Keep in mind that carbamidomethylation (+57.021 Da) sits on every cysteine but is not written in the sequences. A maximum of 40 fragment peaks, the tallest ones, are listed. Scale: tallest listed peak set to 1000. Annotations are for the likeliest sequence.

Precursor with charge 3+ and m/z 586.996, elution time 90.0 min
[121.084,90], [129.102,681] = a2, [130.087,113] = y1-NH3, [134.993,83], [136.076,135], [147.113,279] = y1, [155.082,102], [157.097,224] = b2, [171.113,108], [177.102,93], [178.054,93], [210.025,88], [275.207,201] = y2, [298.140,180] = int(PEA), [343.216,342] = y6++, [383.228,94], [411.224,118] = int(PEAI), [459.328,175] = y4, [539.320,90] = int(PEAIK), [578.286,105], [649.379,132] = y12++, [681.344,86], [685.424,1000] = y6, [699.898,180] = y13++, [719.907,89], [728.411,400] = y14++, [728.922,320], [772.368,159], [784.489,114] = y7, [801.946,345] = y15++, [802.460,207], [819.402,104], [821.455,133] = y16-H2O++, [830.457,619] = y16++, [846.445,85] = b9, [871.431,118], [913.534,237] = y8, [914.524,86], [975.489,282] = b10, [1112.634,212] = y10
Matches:
* VGFGTGKAQEVPEAIKK (0.99)
Matched intensity: 74%; Bond coverage: 12 of 16; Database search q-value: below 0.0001; Protein: Small ribosomal subunit protein uS5 (rpsE, P66578); Protein positions: 46-62; Organism: Staphylococcus aureus; Precursor neutral mass: 1757.966 Da

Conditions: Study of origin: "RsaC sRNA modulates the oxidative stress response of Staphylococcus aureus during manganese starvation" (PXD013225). The sample is from Staphylococcus aureus. The study examines how the atypical small RNA RsaC of Staphylococcus aureus controls the oxidative stress response, manganese import and nutritional immunity. Label-free proteomics compared cytoplasmic proteins of tested strains grown for 6 h in BHI or in manganese-depleted (chelex-treated) BHI with or without added MnCl2. The sample: material: cytoplasmic proteins; method: label-free nanoLC-MS/MS. Digested with trypsin.